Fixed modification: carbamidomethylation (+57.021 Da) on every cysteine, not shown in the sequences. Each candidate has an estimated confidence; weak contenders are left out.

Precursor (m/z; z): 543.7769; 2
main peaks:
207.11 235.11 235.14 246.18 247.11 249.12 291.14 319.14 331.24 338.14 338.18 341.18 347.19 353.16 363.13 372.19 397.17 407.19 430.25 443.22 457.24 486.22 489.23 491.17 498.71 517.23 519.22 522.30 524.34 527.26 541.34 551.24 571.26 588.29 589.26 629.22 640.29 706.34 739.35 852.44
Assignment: AYATGTEFVK
ID confidence: about even, 60%
Alternative assignments: none in contention
Precursor neutral mass: 1085.539 Da
Peaks accounted for: y2 (246.18); y8 (852.44); b2 (235.11); b4 (407.19); a2 (207.11)

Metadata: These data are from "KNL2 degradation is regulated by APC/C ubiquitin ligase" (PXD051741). Species sampled: Arabidopsis thaliana. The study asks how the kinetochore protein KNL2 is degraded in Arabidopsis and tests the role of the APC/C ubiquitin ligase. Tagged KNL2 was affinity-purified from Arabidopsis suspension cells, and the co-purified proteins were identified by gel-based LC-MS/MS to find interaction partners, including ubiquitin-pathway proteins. The sample: extract: IgG bead affinity purification, in-gel tryptic digest. Digestion enzyme: trypsin. These spectra were measured on maXis.